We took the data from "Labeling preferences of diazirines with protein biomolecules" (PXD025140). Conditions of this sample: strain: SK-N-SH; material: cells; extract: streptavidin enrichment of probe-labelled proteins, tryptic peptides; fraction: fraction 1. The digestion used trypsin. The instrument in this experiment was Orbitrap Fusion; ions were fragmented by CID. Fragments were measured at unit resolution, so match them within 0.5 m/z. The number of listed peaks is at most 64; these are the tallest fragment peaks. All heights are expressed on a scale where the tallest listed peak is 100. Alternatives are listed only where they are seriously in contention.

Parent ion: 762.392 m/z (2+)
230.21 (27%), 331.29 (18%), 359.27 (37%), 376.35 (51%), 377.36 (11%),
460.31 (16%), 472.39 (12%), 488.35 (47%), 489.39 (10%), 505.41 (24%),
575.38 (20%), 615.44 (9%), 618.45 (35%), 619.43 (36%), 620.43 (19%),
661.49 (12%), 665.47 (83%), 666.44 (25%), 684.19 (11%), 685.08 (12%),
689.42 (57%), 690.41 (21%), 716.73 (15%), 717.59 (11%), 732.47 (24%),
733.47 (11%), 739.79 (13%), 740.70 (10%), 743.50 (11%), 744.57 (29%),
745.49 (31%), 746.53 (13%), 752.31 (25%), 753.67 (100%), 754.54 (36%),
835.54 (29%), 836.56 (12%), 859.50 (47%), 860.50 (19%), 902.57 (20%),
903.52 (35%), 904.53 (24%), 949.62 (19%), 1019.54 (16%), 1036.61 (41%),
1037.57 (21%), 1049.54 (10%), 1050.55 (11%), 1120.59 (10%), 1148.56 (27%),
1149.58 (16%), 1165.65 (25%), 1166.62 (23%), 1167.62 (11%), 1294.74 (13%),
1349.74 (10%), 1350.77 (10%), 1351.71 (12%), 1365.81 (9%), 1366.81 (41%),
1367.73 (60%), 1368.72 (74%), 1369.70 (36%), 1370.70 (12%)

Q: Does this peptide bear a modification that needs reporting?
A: Yes, it bears a TMT 6/10/11-plex tag on the N-terminus, carbamidomethylation on C7 and a TMT 6/10/11-plex tag on K9.

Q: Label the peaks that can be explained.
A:
376.35: y1
505.41: y2
665.47: y3
835.54: y5
949.62: y6
1036.61: y7
1165.65: y8
359.27: b1
488.35: b2
575.38: b3
689.42: b4
859.50: b6
1019.54: b7
1148.56: b8
743.50: b5-NH3
331.29: a1
460.31: a2
732.47: a5
1120.59: a8
753.67: p-H2O²⁺
377.36: y1 13C
489.39: b2 13C
666.44: y3 13C
690.41: b4 13C
836.56: y5 13C
860.50: b6 13C
1037.57: y7 13C
1149.58: b8 13C
1166.62: y8 13C

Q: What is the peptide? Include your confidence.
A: [TMT6plex]-EESNAVC[Carbamidomethyl]EK[TMT6plex]
Match probability: 99%
Other contenders: nothing close

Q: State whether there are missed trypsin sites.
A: None.

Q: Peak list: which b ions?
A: b1, b2, b3, b4, b6, b7 and b8.

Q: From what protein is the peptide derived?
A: Alpha-2-macroglobulin (A2M, Q7SIH1, Bos taurus), residues 281 to 289.